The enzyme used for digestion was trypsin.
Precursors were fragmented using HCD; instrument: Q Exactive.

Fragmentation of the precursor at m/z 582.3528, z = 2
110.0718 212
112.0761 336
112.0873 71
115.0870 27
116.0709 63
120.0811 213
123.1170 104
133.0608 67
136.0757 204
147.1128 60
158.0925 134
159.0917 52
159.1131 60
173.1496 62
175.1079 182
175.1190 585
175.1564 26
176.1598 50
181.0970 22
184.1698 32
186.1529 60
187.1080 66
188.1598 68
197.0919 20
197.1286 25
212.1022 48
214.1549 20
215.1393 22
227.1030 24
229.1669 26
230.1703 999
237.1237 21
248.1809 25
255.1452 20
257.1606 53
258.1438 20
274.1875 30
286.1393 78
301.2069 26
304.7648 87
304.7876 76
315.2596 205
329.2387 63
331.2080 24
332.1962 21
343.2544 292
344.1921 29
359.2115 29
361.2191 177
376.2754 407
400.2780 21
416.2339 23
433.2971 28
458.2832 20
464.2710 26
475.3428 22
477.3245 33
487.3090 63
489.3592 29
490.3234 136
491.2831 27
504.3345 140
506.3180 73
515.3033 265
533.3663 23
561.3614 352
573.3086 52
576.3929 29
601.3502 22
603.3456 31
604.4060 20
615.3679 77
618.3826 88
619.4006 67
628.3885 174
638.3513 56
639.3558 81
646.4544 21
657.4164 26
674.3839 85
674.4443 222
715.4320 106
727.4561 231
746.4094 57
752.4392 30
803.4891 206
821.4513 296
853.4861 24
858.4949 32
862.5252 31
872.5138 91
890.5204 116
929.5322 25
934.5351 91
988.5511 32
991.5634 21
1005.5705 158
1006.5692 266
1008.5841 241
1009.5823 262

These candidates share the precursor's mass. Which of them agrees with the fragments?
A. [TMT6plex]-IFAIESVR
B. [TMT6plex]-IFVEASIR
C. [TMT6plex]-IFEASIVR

The answer is A, [TMT6plex]-IFAIESVR.

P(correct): 0.99
Fragment matches: whole tag = 230.17 | y1 = 175.12 | b3 = 561.36 | y7 = 821.45 | b1 = 343.25 | b4 = 674.44 | imm. F = 120.08 | b5 = 803.49 | a1 = 315.26 | y3 = 361.22 | b2 = 490.32 | y1-NH3 = 158.09 | b6 = 890.52 | b6-H2O = 872.51 | y6 = 674.38 | imm. R-NH3 = 112.09 | y2-NH3 = 257.16 | y5 = 603.35 | a6 = 862.53 | y2 = 274.19 | y3-NH3 = 344.19 | a3 = 533.37 | y4-NH3 2+ = 237.12 | internal-FAI = 332.20